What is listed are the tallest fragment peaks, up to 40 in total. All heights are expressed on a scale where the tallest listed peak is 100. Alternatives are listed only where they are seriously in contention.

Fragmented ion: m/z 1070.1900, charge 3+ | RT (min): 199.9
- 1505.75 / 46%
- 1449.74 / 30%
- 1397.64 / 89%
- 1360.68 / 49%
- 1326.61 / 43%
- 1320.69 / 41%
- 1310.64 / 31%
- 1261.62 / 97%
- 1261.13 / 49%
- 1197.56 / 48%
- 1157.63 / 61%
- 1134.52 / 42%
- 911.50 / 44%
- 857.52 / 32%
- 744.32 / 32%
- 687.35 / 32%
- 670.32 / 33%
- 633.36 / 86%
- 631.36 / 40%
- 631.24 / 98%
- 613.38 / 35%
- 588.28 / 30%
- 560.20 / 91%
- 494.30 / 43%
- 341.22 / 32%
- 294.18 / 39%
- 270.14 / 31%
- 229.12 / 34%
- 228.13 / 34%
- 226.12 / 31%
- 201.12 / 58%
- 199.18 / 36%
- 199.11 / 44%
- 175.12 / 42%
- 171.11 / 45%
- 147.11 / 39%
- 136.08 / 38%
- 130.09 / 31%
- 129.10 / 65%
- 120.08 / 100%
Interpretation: TPAGNFVTLEEGKGDLEEYGQDLLHTVFK selected as M+1 (0.80); alternatively TPAGN(+0.98)FVTLEEGKGDLEEYGQDLLHTVFK (0.05)
Either deamidation, or the instrument picked a heavier isotope.
Source protein: Nicotinamide phosphoribosyltransferase (NAMPT, P43490) | Species: Homo sapiens | Observed mass: 3207.548 Da (M+1 peak)
Interpreted peaks (top candidate):
mz,ion
120.08,Imm-F
129.10,y1-H2O
1157.63,y10
201.12,internal-VT
1261.13,y22^2+
171.11,a2
199.11,b2
494.30,y4
1320.69,y11
631.36,y5
294.18,y2
147.11,y1
136.08,Imm-Y
229.12,internal-DL
670.32,b7-NH3
857.52,y7
687.35,b7
226.12,internal-PAG
270.14,b3
130.09,y1-NH3
1449.74,y12
588.28,b6

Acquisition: Species of origin: Homo sapiens. The digest was prepared with trypsin. The method of fragmentation was HCD.